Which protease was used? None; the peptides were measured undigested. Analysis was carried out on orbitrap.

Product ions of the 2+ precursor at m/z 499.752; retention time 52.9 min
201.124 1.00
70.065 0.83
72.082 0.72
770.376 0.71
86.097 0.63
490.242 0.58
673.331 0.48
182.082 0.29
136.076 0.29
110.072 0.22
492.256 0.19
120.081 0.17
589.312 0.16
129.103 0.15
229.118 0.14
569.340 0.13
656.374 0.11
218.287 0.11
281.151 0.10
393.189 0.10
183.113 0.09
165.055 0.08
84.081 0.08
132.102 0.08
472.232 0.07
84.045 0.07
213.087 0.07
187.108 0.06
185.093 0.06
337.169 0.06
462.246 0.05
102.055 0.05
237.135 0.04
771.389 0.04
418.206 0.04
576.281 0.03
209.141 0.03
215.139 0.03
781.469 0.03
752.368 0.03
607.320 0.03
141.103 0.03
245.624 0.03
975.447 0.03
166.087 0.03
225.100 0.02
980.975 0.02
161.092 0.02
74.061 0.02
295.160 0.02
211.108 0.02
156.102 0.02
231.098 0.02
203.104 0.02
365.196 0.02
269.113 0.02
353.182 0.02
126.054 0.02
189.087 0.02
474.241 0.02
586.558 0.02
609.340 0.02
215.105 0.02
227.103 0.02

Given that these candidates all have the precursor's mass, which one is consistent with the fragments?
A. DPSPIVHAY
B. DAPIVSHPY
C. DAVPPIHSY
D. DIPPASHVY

DIPPASHVY, option D.

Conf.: 99%
Identified fragments:
- P immonium, 70.065
- V immonium, 72.082
- L/I immonium, 86.097
- H immonium, 110.072
- Y immonium, 136.076
- y1, 182.082
- a2, 201.124
- int. HV-CO, 209.141
- b2-H2O, 211.108
- int. SH, 225.100
- b2, 229.118
- int. HV, 237.135
- y2, 281.151
- y6 2+, 337.169
- int. PPAS, 353.182
- int. PASH, 393.189
- y3, 418.206
- int. PPASH, 490.242
- int. PASHV, 492.256
- y5, 576.281
- int. PPASHV, 589.312
- y6, 673.331
- y7-H2O, 752.368
- y7, 770.376